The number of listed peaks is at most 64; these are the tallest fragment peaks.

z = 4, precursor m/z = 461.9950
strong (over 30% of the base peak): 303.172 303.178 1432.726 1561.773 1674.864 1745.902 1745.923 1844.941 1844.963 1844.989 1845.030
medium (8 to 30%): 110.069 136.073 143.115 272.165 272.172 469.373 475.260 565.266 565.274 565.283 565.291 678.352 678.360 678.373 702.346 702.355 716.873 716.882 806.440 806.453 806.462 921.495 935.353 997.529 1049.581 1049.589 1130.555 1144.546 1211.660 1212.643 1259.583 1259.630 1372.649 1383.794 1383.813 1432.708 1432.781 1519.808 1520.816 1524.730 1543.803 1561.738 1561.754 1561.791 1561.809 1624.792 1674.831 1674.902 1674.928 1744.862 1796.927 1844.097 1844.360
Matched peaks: y2 303.18, y4 565.27, y5 678.36, y6 806.45, y7 921.50, y8 1049.58, y9 1212.64, y11 1432.73, y11^2 716.87, y12 1561.77, y13 1674.86, y14 1745.90, precursor 1844.96, immonium Y 136.07
Proposed peptide: VALEGYYKDKLFDQR - firm
Calculated mass: 1843.9468 Da
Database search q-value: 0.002
From protein: Peptidyl-prolyl cis-trans isomerase FKBP4 (FKBP4, Q02790)
Protein positions: 172-186

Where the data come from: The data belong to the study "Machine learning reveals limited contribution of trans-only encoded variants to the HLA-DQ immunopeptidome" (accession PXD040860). The sample material stems from Homo sapiens. Experimental condition: run type: fraction series; material: HLA-homozygous B lymphoblastoid cells; medium: RPMI with 15% fetal bovine serum and sodium pyruvate; extract: HLA-DQ-bound peptides (SPVL3 antibody affinity eluate); fraction: RP-HPLC fraction 21. Undigested sample; no protease applied. Instrument for these spectra: TripleTOF 5600.